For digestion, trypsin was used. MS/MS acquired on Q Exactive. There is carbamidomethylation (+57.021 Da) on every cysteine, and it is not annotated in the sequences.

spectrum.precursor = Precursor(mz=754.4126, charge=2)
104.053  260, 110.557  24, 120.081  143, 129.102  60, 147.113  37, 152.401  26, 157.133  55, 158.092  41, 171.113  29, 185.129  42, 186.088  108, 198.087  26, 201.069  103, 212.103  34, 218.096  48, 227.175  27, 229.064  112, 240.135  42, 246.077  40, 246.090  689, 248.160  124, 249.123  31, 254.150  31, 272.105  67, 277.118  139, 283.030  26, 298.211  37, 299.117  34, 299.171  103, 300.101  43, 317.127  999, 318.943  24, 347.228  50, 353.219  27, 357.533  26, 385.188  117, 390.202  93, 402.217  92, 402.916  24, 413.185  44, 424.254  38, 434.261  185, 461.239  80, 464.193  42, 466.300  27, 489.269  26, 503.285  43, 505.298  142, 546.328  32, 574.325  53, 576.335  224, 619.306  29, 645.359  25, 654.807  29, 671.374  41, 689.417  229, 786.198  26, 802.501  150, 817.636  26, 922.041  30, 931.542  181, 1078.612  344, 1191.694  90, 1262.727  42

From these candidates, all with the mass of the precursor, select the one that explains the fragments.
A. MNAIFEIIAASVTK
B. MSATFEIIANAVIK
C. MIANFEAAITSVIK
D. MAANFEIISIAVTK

A, sequence MNAIFEIIAASVTK.

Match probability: 0.99
Explained peaks:
104.053: imm M
120.081: imm F
129.102: y1-H2O+
147.113: y1+
157.133: int. AI-CO
158.092: int. NA-CO
185.129: int. AI
186.088: int. NA
218.096: a2+
227.175: int. II
229.064: b2-NH3+
246.090: b2+
248.160: y2+
249.123: int. FE-CO
277.118: int. FE
298.211: int. IIA
299.117: b3-H2O+
299.171: int. NAI
300.101: b3-NH3+
317.127: b3+
347.228: y3+
390.202: int. IFE
413.185: b4-NH3+
434.261: y4+
461.239: int. AIFE
503.285: int. IFEI
505.298: y5+
576.335: y6+
689.417: y7+
802.501: y8+
931.542: y9+
1078.612: y10+
1191.694: y11+
1262.727: y12+